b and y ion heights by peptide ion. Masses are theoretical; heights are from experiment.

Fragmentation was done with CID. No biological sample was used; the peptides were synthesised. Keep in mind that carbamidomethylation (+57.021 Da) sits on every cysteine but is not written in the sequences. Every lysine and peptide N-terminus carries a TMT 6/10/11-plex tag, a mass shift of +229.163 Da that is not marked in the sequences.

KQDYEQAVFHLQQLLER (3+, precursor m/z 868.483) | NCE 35
(304.1616,2) y2
(329.6978,1) y5 2+
(358.2470,2) b2 2+
(415.7604,45) b3 2+
(417.2456,7) y3
(497.2921,4) b4 2+
(518.7985,14) y8 2+
(530.3297,7) y4
(561.8134,26) b5 2+
(587.4281,3) b1
(592.3328,12) y9 2+
(625.8427,48) b6 2+
(641.8669,6) y10 2+
(658.3882,10) y5
(661.3613,96) b7 2+
(677.3855,4) y11 2+
(710.8954,100) b8 2+
(715.4867,5) b2
(741.4148,5) y12 2+
(784.4297,54) b9 2+
(786.4468,31) y6
(805.9361,7) y13 2+
(830.5136,22) b3
(852.9591,12) b10 2+
(887.4678,11) y14 2+
(899.5309,36) y7
(909.5012,18) b11 2+
(944.9813,1) y15 2+
(973.5305,15) b12 2+
(993.5770,2) b4
(1009.0105,1) y16 2+
(1036.5898,35) y8
(1037.5597,38) b13 2+
(1094.1018,11) b14 2+
(1122.6195,9) b5
(1150.6438,11) b15 2+
(1183.6582,39) y9
(1215.1650,36) b16 2+
(1250.6781,4) b6
(1282.7267,9) y10
(1321.7152,4) b7
(1353.7638,5) y11
(1420.7837,9) b8
(1481.8223,4) y12
(1567.8521,7) b9
(1773.9282,5) y14

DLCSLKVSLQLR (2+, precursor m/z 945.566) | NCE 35
(345.1971,9) b1
(458.2812,22) b2
(529.3456,4) y4
(588.3466,4) b6 2+
(593.3976,2) y8 2+
(616.3777,12) y5
(618.3119,4) b3
(636.9137,5) y9 2+
(637.8808,3) b7 2+
(681.3968,4) b8 2+
(705.3439,6) b4
(715.4461,10) y6
(716.9290,15) y10 2+
(737.9388,3) b9 2+
(773.4710,100) y11 2+
(801.9681,18) b10 2+
(818.4280,7) b5
(858.5101,18) b11 2+
(1072.7040,10) y7
(1175.6858,15) b6
(1185.7881,3) y8
(1272.8201,12) y9
(1274.7543,11) b7
(1361.7863,4) b8
(1432.8507,6) y10
(1474.8704,2) b9
(1545.9348,11) y11
(1602.9290,1) b10
(1716.0129,12) b11

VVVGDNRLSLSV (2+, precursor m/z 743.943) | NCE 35
(329.2386,41) b1
(428.3070,44) b2
(485.2876,13) b7 2+
(527.3754,32) b3
(541.8296,8) b8 2+
(584.3969,11) b4
(585.3456,14) b9 2+
(641.8876,20) b10 2+
(674.4196,7) y6
(685.4037,35) b11 2+
(699.4238,100) b5
(788.4625,96) y7
(813.4668,7) b6
(903.4894,4) y8
(960.5109,42) y9
(969.5679,1) b7
(1059.5793,44) y10
(1082.6520,1) b8
(1158.6477,58) y11
(1169.6840,1) b9
(1282.7681,1) b10

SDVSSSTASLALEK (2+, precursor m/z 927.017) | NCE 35
(317.2022,8) b1
(376.2757,57) y1
(432.2292,100) b2
(505.3183,44) y2
(531.2976,35) b3
(574.8398,1) y9 2+
(618.4024,80) y3
(689.4395,66) y4
(705.3616,24) b5
(792.3937,21) b6
(802.5236,27) y5
(889.5556,55) y6
(893.4413,25) b7
(960.5927,36) y7
(964.4785,28) b8
(1051.5105,31) b9
(1061.6404,29) y8
(1148.6724,38) y9
(1164.5946,27) b10
(1235.7045,80) y10
(1322.7365,55) y11
(1348.7157,31) b12
(1421.8049,58) y12
(1477.7583,45) b13
(1536.8318,10) y13

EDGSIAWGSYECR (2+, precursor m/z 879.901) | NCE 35
(335.1496,19) y2
(359.2128,17) b1
(386.1581,1) y6 2+
(464.1922,3) y3
(474.2397,81) b2
(531.2612,11) b3
(618.2932,23) b4
(627.2555,4) y4
(643.2852,1) y11 2+
(714.2875,9) y5
(731.3773,35) b5
(771.3090,49) y6
(802.4144,69) b6
(957.3883,31) y7
(988.4937,20) b7
(1028.4254,44) y8
(1045.5151,8) b8
(1132.5472,13) b9
(1141.5095,15) y9
(1228.5415,5) y10
(1285.5630,100) y11
(1295.6106,8) b10
(1400.5900,16) y12
(1424.6532,23) b11
(1584.6838,10) b12

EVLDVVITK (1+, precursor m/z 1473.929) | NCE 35
(458.2812,7) b2
(477.3234,18) y2
(571.3653,13) b3
(590.4075,28) y3
(686.3922,100) b4
(689.4759,14) y4
(785.4606,62) b5
(788.5443,41) y5
(884.5291,79) b6
(903.5712,11) y6
(997.6131,38) b7
(1016.6553,7) y7
(1098.6608,14) b8
(1115.7238,13) y8

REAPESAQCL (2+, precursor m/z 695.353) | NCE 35
(292.1326,27) y2
(386.2713,22) b1
(406.7268,33) b5 2+
(420.1911,8) y3
(450.2429,9) b6 2+
(485.7614,11) b7 2+
(491.2282,2) y4
(515.3139,32) b2
(549.7907,100) b8 2+
(578.2603,11) y5
(586.3510,45) b3
(629.8060,97) b9 2+
(683.4038,1) b4
(804.3557,42) y7
(812.4464,51) b5
(875.3928,24) y8
(899.4784,13) b6
(970.5155,38) b7
(1004.4354,1) y9
(1098.5741,65) b8

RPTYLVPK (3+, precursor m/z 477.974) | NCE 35
(237.1679,25) y2 2+
(374.2212,15) b4 2+
(376.2757,20) y1
(386.2713,4) b1
(430.7632,100) b5 2+
(473.3285,88) y2
(528.8238,1) b7 2+
(572.3969,8) y3
(584.3718,1) b3
(685.4810,2) y4
(747.4351,4) b4
(860.5192,15) b5
(959.5876,11) b6

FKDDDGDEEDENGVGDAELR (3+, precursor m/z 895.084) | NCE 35
(288.2030,14) y2
(367.7519,3) b2 2+
(377.2386,4) b1
(417.2456,2) y3
(425.2654,37) b3 2+
(482.7788,42) b4 2+
(488.2827,38) y4
(530.2569,1) y10 2+
(540.2923,91) b5 2+
(568.8030,4) b6 2+
(587.7704,2) y11 2+
(603.3097,4) y5
(626.3165,100) b7 2+
(660.3311,22) y6
(690.8378,23) b8 2+
(716.8130,1) y13 2+
(734.4965,2) b2
(755.3591,21) b9 2+
(759.3995,7) y7
(774.3264,4) y14 2+
(802.8372,3) y15 2+
(812.8726,96) b10 2+
(816.4210,22) y8
(849.5234,15) b3
(877.3939,40) b11 2+
(917.8641,2) y17 2+
(930.4639,14) y9
(934.4153,20) b12 2+
(962.9261,18) b13 2+
(964.5504,8) b4
(975.3776,1) y18 2+
(1012.4603,21) b14 2+
(1040.9711,10) b15 2+
(1059.5065,32) y10
(1079.5774,12) b5
(1098.4845,68) b16 2+
(1134.0031,7) b17 2+
(1136.5988,2) b6
(1154.0066,3) y19 2+
(1174.5334,12) y11
(1198.5243,35) b18 2+
(1251.6257,5) b7
(1255.0664,10) b19 2+
(1303.5760,7) y12
(1380.6683,1) b8
(1432.6187,16) y13
(1509.7109,1) b9
(1604.6671,18) y15
(1624.7379,2) b10
(1719.6940,8) y16

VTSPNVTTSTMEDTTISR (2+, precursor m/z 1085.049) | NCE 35
(329.2386,8) b1
(375.2350,2) y3
(430.2863,17) b2
(476.2827,2) y4
(517.3184,13) b3
(527.2477,1) y9 2+
(577.3304,44) y5
(614.3711,3) b4
(692.3574,13) y6
(728.4140,9) b5
(778.3671,1) y14 2+
(821.4000,3) y7
(826.8934,4) y15 2+
(827.4824,33) b6
(870.4094,2) y16 2+
(920.9333,1) y17 2+
(928.5301,4) b7
(952.4404,6) y8
(1029.5778,11) b8
(1053.4882,100) y9
(1116.6099,7) b9
(1140.5201,15) y10
(1217.6575,1) b10
(1241.5677,15) y11
(1342.6155,24) y12
(1348.6980,3) b11
(1441.6840,10) y13
(1477.7406,11) b12
(1555.7268,2) y14
(1592.7676,38) b13
(1652.7795,24) y15
(1693.8152,1) b14
(1739.8116,8) y16
(1794.8629,3) b15
(1840.8593,16) y17
(1907.9469,1) b16
(1994.9790,6) b17

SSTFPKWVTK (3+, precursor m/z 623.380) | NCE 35
(188.6415,1) y1 2+
(288.6996,2) y3 2+
(317.2022,8) b1
(376.2757,20) y1
(404.2343,7) b2
(477.3234,43) y2
(505.2820,17) b3
(553.8342,64) b6 2+
(560.3682,2) y5 2+
(576.3918,32) y3
(608.8945,100) y6 2+
(646.8738,45) b7 2+
(652.3503,32) b4
(682.4288,35) y7 2+
(696.4080,58) b8 2+
(732.9526,16) y8 2+
(746.9318,20) b9 2+
(762.4711,28) y4
(776.4686,32) y9 2+
(1106.6610,2) b6
(1119.7290,2) y5
(1216.7819,5) y6

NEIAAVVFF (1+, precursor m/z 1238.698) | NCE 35
(473.2557,15) b2
(586.3398,20) b3
(657.3769,32) b4
(728.4140,66) b5
(827.4824,97) b6
(926.5508,100) b7
(1073.6193,60) b8